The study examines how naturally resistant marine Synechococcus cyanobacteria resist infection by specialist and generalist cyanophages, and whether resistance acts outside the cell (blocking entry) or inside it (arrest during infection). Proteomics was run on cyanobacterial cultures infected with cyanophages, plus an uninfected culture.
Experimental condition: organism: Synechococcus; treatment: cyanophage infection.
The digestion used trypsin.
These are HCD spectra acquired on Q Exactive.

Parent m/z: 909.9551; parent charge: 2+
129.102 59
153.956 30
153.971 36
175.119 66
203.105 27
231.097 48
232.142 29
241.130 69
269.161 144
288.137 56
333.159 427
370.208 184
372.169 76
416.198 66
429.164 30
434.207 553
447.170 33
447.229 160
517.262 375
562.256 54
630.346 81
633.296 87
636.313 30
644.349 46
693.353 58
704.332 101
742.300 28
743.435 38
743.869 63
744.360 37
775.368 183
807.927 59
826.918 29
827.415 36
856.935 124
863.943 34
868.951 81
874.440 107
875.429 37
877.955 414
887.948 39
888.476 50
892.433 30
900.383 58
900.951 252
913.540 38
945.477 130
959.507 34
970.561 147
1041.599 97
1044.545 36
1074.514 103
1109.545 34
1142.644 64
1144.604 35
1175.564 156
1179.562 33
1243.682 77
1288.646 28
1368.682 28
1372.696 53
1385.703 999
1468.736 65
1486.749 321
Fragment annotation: 175.12 (y1); 232.14 (y2); 447.23 (y4); 562.26 (y5); 633.30 (y6); 704.33 (y7); 775.37 (y8); 1074.51 (y11); 1175.56 (y12); 1288.65 (y13); 1385.70 (y14); 693.35 (y14^2); 1486.75 (y15); 743.87 (y15^2); 807.93 (y16^2); 333.16 (b2); 434.21 (b3); 644.35 (b5); 874.44 (b7); 945.48 (b8); 1044.55 (b9); 1372.70 (b13); 636.31 (y13-NH3^2); 1368.68 (y14-NH3); 1468.74 (y15-H2O); 269.16 (b2-CH4SO); 370.21 (b3-CH4SO); 416.20 (b3-H2O); 877.96 (parent-CH4SO^2); 900.95 (parent-H2O^2); 231.10 (internal TE)
Proposed sequence: [Carbamidomethyl]-M[Oxidation]KTPLTEAVAAADSQGR
Match confidence: 85%
Other candidates: M[Oxidation]K[Carbamidomethyl]TPLTEAVAAADSQGR, probability 5%
Too few site-determining ions to place the modification firmly.
PTMs: carbamidomethylation on the N-terminus and oxidation on M1
Share of listed intensity explained: 71%
Backbone bonds with an ion: 15 of 16